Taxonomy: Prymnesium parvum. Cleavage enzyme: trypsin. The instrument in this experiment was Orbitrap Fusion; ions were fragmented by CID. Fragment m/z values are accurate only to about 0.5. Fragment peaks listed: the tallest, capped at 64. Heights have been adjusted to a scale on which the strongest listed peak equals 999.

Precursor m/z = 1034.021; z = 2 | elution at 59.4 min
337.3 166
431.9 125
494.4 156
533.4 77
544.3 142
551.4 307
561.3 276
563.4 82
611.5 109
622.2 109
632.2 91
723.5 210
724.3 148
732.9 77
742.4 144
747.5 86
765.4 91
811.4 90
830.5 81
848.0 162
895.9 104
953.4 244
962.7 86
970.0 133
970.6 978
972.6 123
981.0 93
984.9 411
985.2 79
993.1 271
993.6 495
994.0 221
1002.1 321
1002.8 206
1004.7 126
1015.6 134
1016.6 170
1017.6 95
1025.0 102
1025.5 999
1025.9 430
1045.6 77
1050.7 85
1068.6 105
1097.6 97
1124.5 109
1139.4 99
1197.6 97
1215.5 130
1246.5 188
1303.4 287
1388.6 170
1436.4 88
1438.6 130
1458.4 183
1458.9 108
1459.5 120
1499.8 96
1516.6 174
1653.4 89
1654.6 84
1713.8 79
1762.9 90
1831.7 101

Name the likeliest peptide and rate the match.
QLLVGVNKM[Oxidation]DTETAGPYSK
Assignment confidence: very strong
Competing matches: none in contention

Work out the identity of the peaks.
551.4 y5, 622.2 y6, 723.5 y7, 953.4 y9, 1068.6 y10, 970.0 y18++, 724.3 b7, 533.4 y5-H2O, 337.3 b3-H2O, 1097.6 b10-NH3, 1499.8 b14-NH3, 494.4 y4 or b5-NH3, 1197.6 b11-H2O or y11-H2O, 1215.5 y11 or b11, 1025.5 precursor-H2O++, 1025.9 precursor-NH3++

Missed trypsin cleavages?
Missed after K8; count 1.

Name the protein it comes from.
Tr-type G domain-containing protein (AB1Y20_019518, A0AB34JRC3), residues 156 to 174.

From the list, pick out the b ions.
b7.

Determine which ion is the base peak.
Ion precursor-H2O++ is the peak at m/z 1025.5: the whole peptide after loss of water.